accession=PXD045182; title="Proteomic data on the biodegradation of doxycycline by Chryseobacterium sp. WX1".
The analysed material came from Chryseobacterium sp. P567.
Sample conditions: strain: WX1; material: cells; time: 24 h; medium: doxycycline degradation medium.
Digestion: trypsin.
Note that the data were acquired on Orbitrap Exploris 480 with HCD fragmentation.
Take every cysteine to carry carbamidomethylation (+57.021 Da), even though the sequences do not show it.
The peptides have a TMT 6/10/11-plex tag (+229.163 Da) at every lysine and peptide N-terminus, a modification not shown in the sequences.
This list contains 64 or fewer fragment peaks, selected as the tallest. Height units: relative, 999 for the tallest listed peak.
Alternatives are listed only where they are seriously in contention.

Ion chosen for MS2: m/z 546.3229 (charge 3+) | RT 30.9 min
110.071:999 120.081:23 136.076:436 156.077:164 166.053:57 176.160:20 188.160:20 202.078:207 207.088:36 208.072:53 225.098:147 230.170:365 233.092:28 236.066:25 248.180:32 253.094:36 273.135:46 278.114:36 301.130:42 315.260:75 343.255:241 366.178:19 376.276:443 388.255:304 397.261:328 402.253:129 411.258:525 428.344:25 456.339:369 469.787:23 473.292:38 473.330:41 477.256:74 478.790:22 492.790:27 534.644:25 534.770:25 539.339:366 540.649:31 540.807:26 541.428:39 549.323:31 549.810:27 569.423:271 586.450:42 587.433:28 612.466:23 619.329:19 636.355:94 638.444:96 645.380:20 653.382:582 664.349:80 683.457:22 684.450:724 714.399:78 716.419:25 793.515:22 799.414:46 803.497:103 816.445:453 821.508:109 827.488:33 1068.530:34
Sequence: ILLN(deam)HYNYK
Est. probability: 0.45
Next best: ILIN(deam)HYNYK (0.45)
Observed mass: 1635.947 Da
Peak assignments, assuming the first:
110.071: immonium H
684.450: b4
653.382: y3
411.258: b5++
816.445: y4
376.276: y1
136.076: immonium Y
456.339: b2
539.339: y2
230.170: whole tag
569.423: b3
343.255: b1
225.098: internal N(deam)H-CO
402.253: b5-H2O++
821.508: b5
803.497: b5-H2O
636.355: y3-NH3
315.260: a1
477.256: y5++
273.135: internal HY-CO
799.414: y4-NH3
301.130: internal HY
541.428: a3
253.094: internal N(deam)H
278.114: internal YN
1068.530: y6
540.649: prec-NH3+++
549.810: b7++
492.790: b6++
540.807: b7-H2O++
534.770: y6++
428.344: a2
793.515: a5
366.178: internal LN(deam)H